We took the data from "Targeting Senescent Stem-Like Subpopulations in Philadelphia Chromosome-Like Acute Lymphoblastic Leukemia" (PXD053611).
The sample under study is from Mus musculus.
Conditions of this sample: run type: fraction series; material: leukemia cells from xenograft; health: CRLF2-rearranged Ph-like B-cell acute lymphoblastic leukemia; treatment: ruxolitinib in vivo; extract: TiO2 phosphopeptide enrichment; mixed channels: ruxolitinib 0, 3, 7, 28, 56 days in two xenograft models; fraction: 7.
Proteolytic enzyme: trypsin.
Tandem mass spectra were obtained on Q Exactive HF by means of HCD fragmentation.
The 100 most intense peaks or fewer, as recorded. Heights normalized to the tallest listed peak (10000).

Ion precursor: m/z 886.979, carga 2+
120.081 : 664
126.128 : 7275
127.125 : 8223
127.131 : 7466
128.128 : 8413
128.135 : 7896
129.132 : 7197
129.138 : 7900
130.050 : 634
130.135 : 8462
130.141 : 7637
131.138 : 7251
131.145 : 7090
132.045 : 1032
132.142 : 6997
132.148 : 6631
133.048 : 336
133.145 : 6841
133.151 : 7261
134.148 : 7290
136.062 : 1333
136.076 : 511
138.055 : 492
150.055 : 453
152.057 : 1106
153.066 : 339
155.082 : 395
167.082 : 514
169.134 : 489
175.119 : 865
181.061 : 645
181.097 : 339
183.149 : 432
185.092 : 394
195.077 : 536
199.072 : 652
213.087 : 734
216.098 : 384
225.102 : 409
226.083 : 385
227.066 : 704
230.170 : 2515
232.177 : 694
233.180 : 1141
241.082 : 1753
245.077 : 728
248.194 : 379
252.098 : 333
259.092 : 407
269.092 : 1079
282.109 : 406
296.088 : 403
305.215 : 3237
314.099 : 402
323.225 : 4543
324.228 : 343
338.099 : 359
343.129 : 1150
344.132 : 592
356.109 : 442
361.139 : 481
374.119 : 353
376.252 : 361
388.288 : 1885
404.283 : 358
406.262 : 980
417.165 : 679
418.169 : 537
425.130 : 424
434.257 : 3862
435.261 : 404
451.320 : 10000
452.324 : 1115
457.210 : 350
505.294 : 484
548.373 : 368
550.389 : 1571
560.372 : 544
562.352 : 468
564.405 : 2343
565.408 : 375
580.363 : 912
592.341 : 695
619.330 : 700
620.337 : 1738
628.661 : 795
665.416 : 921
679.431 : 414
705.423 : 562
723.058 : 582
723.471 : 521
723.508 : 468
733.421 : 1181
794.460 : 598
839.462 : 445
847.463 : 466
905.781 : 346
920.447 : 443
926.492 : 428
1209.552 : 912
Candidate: (tmtpro)-EWLNSC(cam)DLK(tmtpro)
Conf.: 99%
Intensity explained: 76%
Cleavages seen: 8 of 8
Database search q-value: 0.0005
Residues whose order the peaks leave open: none
Marked peaks: 451.320 [y1], 564.405 [y2], 679.431 [y3], 839.462 [y4], 926.492 [y5], 434.257 [b1], 620.337 [b2], 733.421 [b3], 847.463 [b4], 1209.552 [b7], 406.262 [a1], 592.341 [a2], 705.423 [a3], 305.215 [intact tag], 126.128 [tag reporter], 127.125 [tag reporter], 127.131 [tag reporter], 128.128 [tag reporter], 128.135 [tag reporter], 129.132 [tag reporter], 129.138 [tag reporter], 130.135 [tag reporter], 130.141 [tag reporter], 131.138 [tag reporter], 131.145 [tag reporter], 132.142 [tag reporter], 132.148 [tag reporter], 133.145 [tag reporter], 133.151 [tag reporter], 134.148 [tag reporter], 435.261 [b1 iso1], 452.324 [y1 iso1], 565.408 [y2 iso1]